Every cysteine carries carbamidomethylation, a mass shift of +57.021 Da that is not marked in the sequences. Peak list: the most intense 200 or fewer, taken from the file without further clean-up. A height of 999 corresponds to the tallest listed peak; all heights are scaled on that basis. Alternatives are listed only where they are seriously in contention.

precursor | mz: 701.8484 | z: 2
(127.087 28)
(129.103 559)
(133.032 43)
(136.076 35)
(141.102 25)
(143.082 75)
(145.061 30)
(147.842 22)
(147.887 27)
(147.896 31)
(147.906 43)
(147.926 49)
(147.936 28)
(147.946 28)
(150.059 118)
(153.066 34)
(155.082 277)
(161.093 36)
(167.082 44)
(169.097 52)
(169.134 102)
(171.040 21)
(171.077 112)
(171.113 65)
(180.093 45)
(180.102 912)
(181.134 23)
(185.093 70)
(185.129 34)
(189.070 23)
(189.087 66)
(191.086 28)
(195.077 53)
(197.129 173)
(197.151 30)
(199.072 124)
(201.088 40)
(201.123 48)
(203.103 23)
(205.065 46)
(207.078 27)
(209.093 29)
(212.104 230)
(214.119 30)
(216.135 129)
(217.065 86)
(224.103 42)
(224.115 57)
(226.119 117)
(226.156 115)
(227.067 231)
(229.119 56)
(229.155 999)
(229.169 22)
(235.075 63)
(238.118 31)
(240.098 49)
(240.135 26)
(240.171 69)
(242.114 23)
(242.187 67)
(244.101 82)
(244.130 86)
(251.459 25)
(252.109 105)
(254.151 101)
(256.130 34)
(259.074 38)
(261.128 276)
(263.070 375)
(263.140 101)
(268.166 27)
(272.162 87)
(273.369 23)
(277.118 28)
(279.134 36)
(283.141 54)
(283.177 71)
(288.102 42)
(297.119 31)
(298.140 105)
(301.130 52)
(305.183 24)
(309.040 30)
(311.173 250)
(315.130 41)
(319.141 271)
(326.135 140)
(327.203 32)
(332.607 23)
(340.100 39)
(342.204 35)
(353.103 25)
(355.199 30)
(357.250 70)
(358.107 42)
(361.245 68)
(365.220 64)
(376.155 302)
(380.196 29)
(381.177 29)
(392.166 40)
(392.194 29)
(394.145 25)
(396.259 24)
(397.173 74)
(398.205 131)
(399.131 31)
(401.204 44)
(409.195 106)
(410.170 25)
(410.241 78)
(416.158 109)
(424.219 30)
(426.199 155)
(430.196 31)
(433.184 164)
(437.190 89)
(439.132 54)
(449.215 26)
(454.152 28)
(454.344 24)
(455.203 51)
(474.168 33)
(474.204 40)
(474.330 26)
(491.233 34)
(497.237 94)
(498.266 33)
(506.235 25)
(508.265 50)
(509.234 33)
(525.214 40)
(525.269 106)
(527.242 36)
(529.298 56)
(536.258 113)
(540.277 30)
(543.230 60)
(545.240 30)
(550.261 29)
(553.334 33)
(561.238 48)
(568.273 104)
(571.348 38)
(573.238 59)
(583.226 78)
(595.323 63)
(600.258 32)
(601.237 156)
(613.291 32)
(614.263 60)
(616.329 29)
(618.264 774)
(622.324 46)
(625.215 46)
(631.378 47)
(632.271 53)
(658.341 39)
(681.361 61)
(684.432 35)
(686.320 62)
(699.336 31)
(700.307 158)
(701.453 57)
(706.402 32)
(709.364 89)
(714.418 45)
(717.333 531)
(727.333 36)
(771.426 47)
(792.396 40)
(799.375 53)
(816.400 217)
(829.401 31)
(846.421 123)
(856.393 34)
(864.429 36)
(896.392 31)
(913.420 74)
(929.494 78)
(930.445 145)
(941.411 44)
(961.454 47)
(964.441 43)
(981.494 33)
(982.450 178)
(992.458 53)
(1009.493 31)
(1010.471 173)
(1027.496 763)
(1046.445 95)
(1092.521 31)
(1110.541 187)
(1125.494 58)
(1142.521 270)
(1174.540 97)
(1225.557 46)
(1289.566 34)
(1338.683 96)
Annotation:
ion	m/z
b2-CH4SO	195.08
y2	229.16
b2	259.07
y3	357.25
b4	474.20
b5-CH4SO	497.24
y5	529.30
b5	561.24
b6-CH4SO	568.27
b6-H2O	614.26
b6	632.27
y6	658.34
b7-CH4SO	681.36
y7	771.43
b8-H2O	856.39
y9	929.49
b10-CH4SO	982.45
b10	1046.45
b11-CH4SO	1110.54
b11	1174.54
Proposed peptides:
#1 [-17.0265]-QM[+15.9949]SKSALEGDKPL (fairly confident)
Modifications: cyclisation to pyroglutamate on the N-terminus and oxidation on M2
Backbone bonds with an ion: 8 of 12
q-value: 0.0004
From protein: NADH dehydrogenase [ubiquinone] 1 beta subcomplex subunit 10 (ndub-10, Q93831)

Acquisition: Sample source (organism): Caenorhabditis elegans. The digest was prepared with chymotrypsin.